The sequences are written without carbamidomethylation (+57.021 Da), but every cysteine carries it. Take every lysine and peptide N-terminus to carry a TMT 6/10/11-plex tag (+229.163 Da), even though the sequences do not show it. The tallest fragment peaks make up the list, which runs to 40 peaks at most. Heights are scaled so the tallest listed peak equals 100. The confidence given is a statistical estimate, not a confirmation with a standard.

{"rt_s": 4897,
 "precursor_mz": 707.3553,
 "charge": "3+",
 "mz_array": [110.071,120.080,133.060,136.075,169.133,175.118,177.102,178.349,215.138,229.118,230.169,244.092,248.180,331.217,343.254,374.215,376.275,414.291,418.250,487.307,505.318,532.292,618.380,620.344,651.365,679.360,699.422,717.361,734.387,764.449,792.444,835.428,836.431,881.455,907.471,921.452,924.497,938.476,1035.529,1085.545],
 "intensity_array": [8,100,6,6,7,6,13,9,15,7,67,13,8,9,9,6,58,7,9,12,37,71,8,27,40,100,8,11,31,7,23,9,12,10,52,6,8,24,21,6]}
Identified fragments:
| m/z | ion |
|---|---|
| 376.275 | y1 |
| 505.318 | y2 |
| 620.344 | y3 |
| 734.387 | y4 |
| 881.455 | y5 |
| 938.476 | y6 |
| 1085.545 | y7 |
| 331.217 | b1 |
| 418.250 | b2 |
| 532.292 | b3 |
| 679.360 | b4 |
| 792.444 | b5 |
| 907.471 | b6 |
| 1035.529 | b7 |
| 487.307 | y2-H2O |
| 717.361 | y4-NH3 |
| 921.452 | y6-NH3 |
| 651.365 | a4 |
| 764.449 | a5 |
| 229.118 | int. ID |
| 244.092 | int. DQ |
| 120.080 | imm(F) |
| 230.169 | intact tag |
What it could be:
#1 TSNFIDQFGFNDEK [high]
Molecular formula: C90[13C]8H144N20[15N]2O30 | Intensity explained: 84% | Cleavages seen: 13 of 13

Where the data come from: The study's record names Homo sapiens and Mus musculus. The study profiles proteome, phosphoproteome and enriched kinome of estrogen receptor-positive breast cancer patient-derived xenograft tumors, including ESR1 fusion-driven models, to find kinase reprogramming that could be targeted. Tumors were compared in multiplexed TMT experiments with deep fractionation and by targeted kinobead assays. Conditions of this sample: material: patient-derived xenograft tumor; clinical group: ER-positive breast cancer; fraction: 04. Peptides were generated by digestion with trypsin. Recorded with HCD fragmentation (instrument: LTQ Orbitrap).